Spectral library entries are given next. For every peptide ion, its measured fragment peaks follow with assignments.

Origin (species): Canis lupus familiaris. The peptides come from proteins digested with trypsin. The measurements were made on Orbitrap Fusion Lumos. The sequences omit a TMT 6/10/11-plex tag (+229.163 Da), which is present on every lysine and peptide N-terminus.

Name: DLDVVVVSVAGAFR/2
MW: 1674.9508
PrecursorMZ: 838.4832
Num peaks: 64
103.98 4
120.08 8 Imm-F
158.09 5 y1-NH3+
175.12 22 y1+
187.11 4 int VS
190.10 4
230.17 24 tag ion
248.18 6
268.17 6
272.66 4
273.21 9
305.16 13 y2-NH3+
314.17 4 int DVV
322.19 4 y2+
345.20 49 b1+
367.23 4
368.19 4
376.28 7
386.23 9
403.33 4
430.29 11 a2+
435.76 14
450.25 4 y4+
458.28 12 b2+
462.26 7
504.26 8 y5-NH3+
521.28 7 y5+
528.81 5
538.27 4
572.31 6
573.31 100 b3+
598.33 4
625.32 7
626.33 22
644.38 9 a4+
672.38 38 b4+
697.40 8
707.38 18 y7+
707.46 4
725.39 14
743.44 4
771.45 66 b5+
806.45 19 y8+
829.48 15 precursor-H2O++
870.52 35 b6+
905.52 27 y9+
969.59 17 b7+
987.55 4
1000.17 4
1004.59 41 y10+
1038.60 16 b8-H2O+
1056.61 10 b8+
1103.66 49 y11+
1137.67 7 b9-H2O+
1199.27 4
1218.69 16 y12+
1331.77 40 y13+
1446.80 16
1500.82 5
1503.84 6
1517.83 14
1520.85 39
1527.58 4
1587.70 4
Confidence in the match: 99%